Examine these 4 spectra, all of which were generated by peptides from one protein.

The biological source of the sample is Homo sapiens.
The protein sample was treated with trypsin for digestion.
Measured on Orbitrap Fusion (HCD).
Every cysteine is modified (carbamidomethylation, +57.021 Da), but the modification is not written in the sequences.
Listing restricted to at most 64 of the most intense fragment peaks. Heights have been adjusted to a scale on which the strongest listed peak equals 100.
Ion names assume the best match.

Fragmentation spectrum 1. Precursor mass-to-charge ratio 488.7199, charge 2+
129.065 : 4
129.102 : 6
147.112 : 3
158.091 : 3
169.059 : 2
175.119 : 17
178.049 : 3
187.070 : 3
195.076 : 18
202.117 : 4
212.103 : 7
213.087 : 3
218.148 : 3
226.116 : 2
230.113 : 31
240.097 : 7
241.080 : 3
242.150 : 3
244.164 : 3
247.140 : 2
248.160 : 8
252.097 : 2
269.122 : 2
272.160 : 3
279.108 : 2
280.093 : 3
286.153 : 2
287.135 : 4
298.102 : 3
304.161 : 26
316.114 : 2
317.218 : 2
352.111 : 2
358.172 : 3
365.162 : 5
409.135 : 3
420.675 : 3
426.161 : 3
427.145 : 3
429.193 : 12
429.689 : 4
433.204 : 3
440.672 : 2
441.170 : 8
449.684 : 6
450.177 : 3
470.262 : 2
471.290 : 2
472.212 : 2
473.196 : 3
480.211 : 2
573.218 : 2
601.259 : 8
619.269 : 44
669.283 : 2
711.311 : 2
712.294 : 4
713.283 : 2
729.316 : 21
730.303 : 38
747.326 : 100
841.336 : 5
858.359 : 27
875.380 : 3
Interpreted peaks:
  158.09 y1-NH3
  169.06 internal EG-H2O
  175.12 y1
  187.07 internal EG
  202.12 a2
  212.10 b2-H2O
  213.09 b2-NH3
  230.11 b2
  286.15 y2-H2O
  287.14 y2-NH3
  298.10 internal EGE-H2O
  304.16 y2
  316.11 internal EGE
  358.17 b3
  365.16 y6-H2O++
  429.19 y7-H2O++
  433.20 y3
  472.21 y4-H2O
  473.20 y4-NH3
  480.21 parent-NH3++
  601.26 y5-H2O
  619.27 y5
  729.32 y6-H2O
  730.30 y6-NH3
  747.33 y6
  858.36 y7-NH3
  875.38 y7
Interpretation: TQQEGEER, probability 0.99

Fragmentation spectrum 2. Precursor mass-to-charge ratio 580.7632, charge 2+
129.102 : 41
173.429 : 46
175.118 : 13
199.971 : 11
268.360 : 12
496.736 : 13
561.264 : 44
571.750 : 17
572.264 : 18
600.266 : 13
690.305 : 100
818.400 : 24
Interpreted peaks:
  175.12 y1
  496.74 y8++
  561.26 y4
  572.26 a6
  600.27 b6
  690.31 y5
  818.40 y6
Interpretation: (pyro)-QGSSKEEQER, probability 0.99

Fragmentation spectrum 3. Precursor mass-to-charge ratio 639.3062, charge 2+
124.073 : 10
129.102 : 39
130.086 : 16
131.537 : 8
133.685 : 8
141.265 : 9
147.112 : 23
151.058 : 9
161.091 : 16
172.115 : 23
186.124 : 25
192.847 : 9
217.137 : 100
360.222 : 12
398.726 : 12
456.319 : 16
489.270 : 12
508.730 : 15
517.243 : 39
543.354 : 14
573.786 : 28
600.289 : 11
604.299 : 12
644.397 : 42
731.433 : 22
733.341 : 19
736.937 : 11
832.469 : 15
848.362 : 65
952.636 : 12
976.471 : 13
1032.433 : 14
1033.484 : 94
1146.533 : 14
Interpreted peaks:
  129.10 y1-H2O
  130.09 y1-NH3
  147.11 y1
  186.12 internal GK
  217.14 a2
  360.22 y3
  489.27 y4
  508.73 y9-NH3++
  517.24 y9++
  573.79 y10++
  604.30 y5
  733.34 y6
  848.36 y7
  976.47 y8
  1032.43 b9
  1033.48 y9
Interpretation: MLGKDEDENVK, probability 0.99

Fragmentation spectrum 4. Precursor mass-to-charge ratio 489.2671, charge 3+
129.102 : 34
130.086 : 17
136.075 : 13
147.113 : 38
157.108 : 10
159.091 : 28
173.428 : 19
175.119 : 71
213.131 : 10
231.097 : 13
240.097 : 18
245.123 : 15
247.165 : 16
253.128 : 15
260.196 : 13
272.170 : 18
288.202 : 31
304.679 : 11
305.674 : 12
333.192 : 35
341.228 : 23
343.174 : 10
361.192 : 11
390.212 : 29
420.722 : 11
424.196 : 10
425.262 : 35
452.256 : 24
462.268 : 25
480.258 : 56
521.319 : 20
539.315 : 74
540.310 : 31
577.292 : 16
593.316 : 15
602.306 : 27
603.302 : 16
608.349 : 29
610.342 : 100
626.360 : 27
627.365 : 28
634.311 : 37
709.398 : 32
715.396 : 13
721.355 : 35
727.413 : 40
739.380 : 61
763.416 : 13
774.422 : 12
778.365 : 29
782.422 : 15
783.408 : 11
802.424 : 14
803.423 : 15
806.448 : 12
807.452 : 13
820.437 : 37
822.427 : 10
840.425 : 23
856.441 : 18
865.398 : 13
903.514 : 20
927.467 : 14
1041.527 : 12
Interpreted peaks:
  157.11 y1-H2O
  175.12 y1
  213.13 y3++
  231.10 internal TE
  288.20 y2
  304.68 b6-H2O++
  305.67 y5++
  341.23 b3
  361.19 y6-H2O++
  420.72 y7++
  425.26 y3
  521.32 b5-H2O
  539.32 y4
  593.32 y5-NH3
  608.35 b6-H2O
  610.34 y5
  626.36 b6
  709.40 b7-H2O
  727.41 b7
  739.38 y6
  822.43 y7-H2O
  840.43 y7
  856.44 b8
  927.47 y8
  1041.53 b10
Interpretation: LRAPTSTEANHIR, probability 0.99

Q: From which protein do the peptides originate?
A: Nucleolar protein 14 (NOP14, P78316).

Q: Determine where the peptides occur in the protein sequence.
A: TQQEGEER (176-183), MLGKDEDENVK (297-307), LRAPTSTEANHIR (672-684), QGSSKEEQER (780-789).

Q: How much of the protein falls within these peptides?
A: Covered residues: 42/857 (5%).